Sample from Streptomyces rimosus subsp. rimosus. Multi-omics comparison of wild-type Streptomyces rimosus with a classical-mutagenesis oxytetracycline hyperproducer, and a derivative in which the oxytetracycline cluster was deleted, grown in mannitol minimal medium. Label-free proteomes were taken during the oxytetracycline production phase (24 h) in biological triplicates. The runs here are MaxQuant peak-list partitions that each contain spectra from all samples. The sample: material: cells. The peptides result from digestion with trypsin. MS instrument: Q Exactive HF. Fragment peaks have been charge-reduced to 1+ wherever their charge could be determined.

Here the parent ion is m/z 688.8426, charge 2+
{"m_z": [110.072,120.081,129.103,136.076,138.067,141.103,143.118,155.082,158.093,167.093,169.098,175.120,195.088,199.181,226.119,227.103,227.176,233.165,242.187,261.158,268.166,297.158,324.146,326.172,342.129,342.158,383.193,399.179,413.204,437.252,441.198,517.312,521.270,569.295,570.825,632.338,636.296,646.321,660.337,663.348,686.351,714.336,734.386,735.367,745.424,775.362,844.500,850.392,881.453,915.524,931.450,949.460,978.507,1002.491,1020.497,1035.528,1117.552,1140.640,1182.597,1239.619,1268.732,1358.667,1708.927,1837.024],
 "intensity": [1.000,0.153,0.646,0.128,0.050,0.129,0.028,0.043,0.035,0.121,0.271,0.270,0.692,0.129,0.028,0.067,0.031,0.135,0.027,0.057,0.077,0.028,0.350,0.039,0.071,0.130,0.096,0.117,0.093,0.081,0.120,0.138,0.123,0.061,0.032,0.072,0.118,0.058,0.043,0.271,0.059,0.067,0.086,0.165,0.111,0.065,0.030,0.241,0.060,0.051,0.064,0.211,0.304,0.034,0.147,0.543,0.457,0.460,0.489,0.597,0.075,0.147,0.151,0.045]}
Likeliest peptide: HGFGPFAPEVYR 99%
Modified residues: none
Theoretical neutral mass: 1375.6673 Da
Precursor error: +2.4 ppm
Intensity explained: 56%
Bond coverage: 9 of 11
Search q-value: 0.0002
Protein match: (S)-3-amino-2-methylpropionate transaminase (gabT, A0ABY3YZA6)
Residues: 178-189
Residues the ladder does not order: P8-E9, V10-Y11
Ion assignments: {"imm. H": 110.07, "imm. F": 120.08, "imm. Y": 136.08, "internal AP-CO": 141.10, "internal GP": 155.08, "y1-NH3": 158.09, "a2": 167.09, "internal AP": 169.10, "y1": 175.12, "b2": 195.09, "internal PE": 227.10, "b3-H2O": 324.15, "internal PEV": 326.17, "b3": 342.16, "b4": 399.18, "y3": 437.25, "y5-NH3": 646.32, "y5": 663.35, "b7": 714.34, "y6": 734.39, "y7": 881.45, "y8": 978.51, "y9": 1035.53, "y10": 1182.60, "y11": 1239.62}